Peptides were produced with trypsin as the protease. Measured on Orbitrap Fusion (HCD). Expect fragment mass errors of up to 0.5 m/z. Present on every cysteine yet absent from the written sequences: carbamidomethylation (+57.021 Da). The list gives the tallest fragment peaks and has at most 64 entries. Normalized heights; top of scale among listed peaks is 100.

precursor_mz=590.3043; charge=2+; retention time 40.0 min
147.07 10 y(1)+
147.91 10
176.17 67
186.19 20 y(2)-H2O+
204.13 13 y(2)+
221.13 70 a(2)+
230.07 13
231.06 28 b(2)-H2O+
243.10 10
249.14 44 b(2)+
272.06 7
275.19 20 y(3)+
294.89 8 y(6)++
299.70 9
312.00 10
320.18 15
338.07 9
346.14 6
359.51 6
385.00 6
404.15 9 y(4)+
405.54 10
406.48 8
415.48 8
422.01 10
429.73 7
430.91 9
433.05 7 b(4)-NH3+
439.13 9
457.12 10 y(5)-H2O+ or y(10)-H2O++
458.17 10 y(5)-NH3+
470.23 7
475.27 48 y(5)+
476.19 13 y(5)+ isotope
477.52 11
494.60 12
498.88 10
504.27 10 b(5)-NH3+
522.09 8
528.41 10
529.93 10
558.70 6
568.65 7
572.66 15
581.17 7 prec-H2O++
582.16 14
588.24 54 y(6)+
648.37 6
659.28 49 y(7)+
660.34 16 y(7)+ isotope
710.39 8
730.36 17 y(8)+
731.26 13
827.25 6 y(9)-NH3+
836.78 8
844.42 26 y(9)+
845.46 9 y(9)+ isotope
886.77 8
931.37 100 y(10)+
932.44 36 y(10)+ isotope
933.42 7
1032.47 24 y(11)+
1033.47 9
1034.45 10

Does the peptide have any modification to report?
Nope.

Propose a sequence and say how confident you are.
FTSNAAIAEAGK
Probability correct: 99%